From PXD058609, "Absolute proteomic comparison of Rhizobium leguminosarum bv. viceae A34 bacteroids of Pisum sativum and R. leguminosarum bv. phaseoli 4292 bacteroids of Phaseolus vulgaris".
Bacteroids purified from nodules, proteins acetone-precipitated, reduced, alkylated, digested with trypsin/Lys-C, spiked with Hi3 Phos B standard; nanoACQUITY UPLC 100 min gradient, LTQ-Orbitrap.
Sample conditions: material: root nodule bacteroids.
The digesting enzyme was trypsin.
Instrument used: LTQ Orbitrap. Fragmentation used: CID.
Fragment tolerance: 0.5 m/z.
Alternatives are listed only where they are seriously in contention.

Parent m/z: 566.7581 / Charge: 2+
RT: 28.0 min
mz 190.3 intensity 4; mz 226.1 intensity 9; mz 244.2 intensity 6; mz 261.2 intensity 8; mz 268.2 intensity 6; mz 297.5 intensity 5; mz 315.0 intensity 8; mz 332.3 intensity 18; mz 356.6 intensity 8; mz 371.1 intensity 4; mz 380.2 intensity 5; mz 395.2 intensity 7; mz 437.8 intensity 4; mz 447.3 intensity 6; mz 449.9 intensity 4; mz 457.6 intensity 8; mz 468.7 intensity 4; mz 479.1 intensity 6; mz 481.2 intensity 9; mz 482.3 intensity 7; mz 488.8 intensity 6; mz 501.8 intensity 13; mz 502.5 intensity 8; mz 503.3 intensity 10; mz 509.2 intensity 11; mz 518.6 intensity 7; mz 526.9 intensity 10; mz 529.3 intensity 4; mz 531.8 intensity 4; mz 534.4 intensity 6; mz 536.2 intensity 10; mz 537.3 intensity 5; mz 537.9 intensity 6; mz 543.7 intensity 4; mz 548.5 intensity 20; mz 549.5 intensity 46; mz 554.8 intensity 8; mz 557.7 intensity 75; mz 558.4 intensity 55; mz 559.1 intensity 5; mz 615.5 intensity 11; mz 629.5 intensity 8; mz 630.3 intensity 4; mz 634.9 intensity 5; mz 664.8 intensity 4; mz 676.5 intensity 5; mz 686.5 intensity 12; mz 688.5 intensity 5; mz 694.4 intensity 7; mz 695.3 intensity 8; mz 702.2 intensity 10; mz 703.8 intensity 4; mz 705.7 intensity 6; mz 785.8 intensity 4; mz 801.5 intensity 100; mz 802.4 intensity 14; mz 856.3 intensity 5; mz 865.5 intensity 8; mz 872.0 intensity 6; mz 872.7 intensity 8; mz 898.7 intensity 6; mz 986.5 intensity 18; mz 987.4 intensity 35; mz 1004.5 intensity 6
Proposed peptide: [Gln->pyro-Glu]-QRMSEADANK, high, 98%
Modified residues: cyclisation to pyroglutamate on the N-terminus
Calculated monoisotopic mass: 1131.4979 Da
Intensity explained: 41%
Bond coverage: 6 of 9
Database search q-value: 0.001
Order not shown by the fragments: Q1-R2, M3-E5
Labelled peaks:
801.5  b7
557.7  precursor-H2O²⁺
332.3  y3
986.5  b9
802.4  b7 13C
686.5  b6
615.5  b5
261.2  y2
865.5  y8
502.5  y9-H2O²⁺
629.5  y6-H2O
268.2  b2
447.3  y4
244.2  y2-NH3
1004.5  y9-NH3